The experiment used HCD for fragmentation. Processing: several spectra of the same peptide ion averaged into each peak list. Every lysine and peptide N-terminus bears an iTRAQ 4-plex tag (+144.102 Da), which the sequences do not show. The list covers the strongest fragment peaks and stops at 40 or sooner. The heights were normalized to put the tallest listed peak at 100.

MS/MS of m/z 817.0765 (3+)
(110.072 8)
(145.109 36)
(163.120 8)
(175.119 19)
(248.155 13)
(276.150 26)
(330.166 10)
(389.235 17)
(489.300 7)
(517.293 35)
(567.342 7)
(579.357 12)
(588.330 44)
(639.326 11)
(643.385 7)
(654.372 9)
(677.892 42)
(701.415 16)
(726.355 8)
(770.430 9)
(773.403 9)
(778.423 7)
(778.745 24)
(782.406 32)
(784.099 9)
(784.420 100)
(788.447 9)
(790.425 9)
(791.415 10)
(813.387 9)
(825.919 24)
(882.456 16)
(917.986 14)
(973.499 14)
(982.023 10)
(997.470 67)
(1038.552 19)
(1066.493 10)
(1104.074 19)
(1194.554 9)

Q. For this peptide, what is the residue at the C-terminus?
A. R (arginine).

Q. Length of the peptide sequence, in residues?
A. 19 amino acid residues.

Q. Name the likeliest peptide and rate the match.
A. MLQAISPKQS[Phospho]PSSSPTHER (very high, 99%)

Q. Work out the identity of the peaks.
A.
110.072	immonium H
145.109	tag ion
175.119	y1
248.155	a1
276.150	b1
389.235	b2
489.300	a3
517.293	b3
579.357	b8^2
588.330	b4
639.326	y5
643.385	b9^2
677.892	b10-98^2
701.415	b5
726.355	y6
770.430	b6-18
782.406	y13-98^2
784.420	prec-98^3
788.447	b6
813.387	y7
825.919	y14-98^2
882.456	y15-98^2
917.986	y16-98^2
997.470	y9
1038.552	y18-98^2
1066.493	y10-98
1194.554	y11-98

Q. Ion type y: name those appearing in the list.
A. y1, y5, y6, y7 and y9.

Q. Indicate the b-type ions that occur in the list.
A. b1, b2, b3, b4, b5, b6, b8 and b9.

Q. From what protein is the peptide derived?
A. Choline-phosphate cytidylyltransferase A (Pcyt1a, P49586), residues 310 to 328.